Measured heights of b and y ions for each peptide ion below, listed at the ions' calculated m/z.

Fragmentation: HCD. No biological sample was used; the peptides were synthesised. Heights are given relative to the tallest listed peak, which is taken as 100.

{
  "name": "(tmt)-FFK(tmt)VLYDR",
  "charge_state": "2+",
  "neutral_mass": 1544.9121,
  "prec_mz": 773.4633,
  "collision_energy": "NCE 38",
  "ms2": [[175.119, 100, "y1"], [290.146, 6, "y2"], [377.239, 21, "b1"], [453.209, 6, "y3"], [490.820, 13, "b4++"], [524.307, 10, "b2"], [547.362, 19, "b5++"], [566.293, 9, "y4"], [585.348, 5, "y7++"], [628.894, 8, "b6++"], [665.362, 6, "y5"], [686.407, 43, "b7++"], [881.565, 11, "b3"], [980.633, 9, "b4"], [1022.620, 5, "y6"], [1093.717, 5, "b5"], [1169.688, 4, "y7"], [1371.808, 18, "b7"]]
}

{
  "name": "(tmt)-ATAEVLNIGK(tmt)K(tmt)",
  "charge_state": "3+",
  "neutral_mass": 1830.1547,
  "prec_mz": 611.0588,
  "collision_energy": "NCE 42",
  "ms2": [[301.207, 45, "b1"], [376.276, 87, "y1"], [395.781, 9, "y3++"], [402.255, 32, "b2"], [452.323, 12, "y4++"], [473.292, 23, "b3"], [509.345, 15, "y5++"], [602.335, 100, "b4"], [615.421, 10, "y7++"], [701.403, 73, "b5"], [715.461, 11, "y9++"], [728.450, 11, "b10++"], [765.985, 9, "y10++"], [790.555, 44, "y3"], [814.487, 32, "b6"], [903.639, 10, "y4"], [928.530, 30, "b7"], [1017.682, 22, "y5"], [1041.614, 10, "b8"], [1130.766, 10, "y6"]]
}

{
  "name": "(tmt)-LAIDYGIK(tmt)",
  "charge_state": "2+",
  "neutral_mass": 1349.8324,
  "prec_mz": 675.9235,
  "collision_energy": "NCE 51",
  "ms2": [[343.254, 100, "b1"], [376.276, 33, "y1"], [414.291, 63, "b2"], [489.360, 6, "y2"], [527.375, 9, "b3"], [546.381, 9, "y3"], [642.402, 40, "b4"], [709.445, 7, "y4"], [805.466, 3, "b5"], [824.472, 2, "y5"], [862.487, 2, "b6"]]
}

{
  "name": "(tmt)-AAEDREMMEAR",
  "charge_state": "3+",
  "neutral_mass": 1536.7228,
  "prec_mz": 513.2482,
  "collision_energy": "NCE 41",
  "ms2": [[175.119, 100, "y1"], [246.156, 94, "y2"], [301.207, 22, "b1"], [372.244, 26, "b2"], [375.199, 11, "y3"], [386.711, 12, "b5++"], [451.232, 14, "b6++"], [461.715, 23, "y7++"], [501.287, 31, "b3"], [506.239, 22, "y4"], [516.753, 14, "b7++"], [519.229, 15, "y8++"], [582.273, 12, "b8++"], [616.314, 27, "b4"], [619.269, 5, "y10++"], [637.280, 27, "y5"], [646.794, 19, "b9++"], [766.322, 25, "y6"]]
}

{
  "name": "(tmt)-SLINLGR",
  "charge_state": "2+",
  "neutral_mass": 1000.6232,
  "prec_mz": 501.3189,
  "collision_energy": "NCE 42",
  "ms2": [[175.119, 77, "y1"], [232.140, 14, "y2"], [317.202, 48, "b1"], [345.224, 11, "y3"], [430.286, 100, "b2"], [459.267, 16, "y4"], [543.370, 68, "b3"], [572.352, 15, "y5"], [657.413, 84, "b4"], [685.436, 14, "y6"], [770.497, 9, "b5"]]
}

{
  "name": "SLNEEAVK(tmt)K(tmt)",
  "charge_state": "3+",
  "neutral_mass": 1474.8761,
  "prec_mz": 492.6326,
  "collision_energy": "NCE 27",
  "ms2": [[201.123, 29, "b2"], [315.166, 8, "b3"], [367.270, 35, "y2++"], [376.276, 29, "y1"], [416.805, 38, "y3++"], [444.209, 5, "b4"], [452.323, 80, "y4++"], [516.845, 70, "y5++"], [581.366, 47, "y6++"], [638.387, 100, "y7++"]]
}